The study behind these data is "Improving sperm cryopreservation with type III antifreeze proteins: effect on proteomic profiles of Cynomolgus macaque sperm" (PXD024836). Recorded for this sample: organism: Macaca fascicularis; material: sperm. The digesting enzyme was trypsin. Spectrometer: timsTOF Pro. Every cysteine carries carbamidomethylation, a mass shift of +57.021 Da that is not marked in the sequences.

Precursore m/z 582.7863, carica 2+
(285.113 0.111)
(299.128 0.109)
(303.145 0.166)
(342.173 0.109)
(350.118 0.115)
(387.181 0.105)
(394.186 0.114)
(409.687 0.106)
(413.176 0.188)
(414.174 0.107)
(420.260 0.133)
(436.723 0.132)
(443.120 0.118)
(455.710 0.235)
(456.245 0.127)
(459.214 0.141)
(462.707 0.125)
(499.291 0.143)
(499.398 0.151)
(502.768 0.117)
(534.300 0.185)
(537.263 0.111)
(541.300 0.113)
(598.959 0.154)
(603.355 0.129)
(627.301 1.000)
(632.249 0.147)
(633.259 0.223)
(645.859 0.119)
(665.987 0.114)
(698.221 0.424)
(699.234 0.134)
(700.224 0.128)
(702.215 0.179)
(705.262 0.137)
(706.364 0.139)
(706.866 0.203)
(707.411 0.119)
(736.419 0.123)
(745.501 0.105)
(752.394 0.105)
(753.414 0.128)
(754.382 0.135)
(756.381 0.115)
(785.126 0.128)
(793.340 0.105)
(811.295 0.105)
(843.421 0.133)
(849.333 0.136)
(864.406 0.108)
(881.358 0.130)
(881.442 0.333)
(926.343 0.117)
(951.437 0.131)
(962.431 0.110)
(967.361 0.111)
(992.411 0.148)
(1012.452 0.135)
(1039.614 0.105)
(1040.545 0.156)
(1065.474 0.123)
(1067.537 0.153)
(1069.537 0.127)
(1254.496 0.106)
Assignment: PWEAFPVYR
Posterior probability: 65%
Annotation: {"413.176": "b3", "534.300": "y4", "752.394": "y6", "864.406": "y7-NH3", "881.442": "y7", "1067.537": "y8"}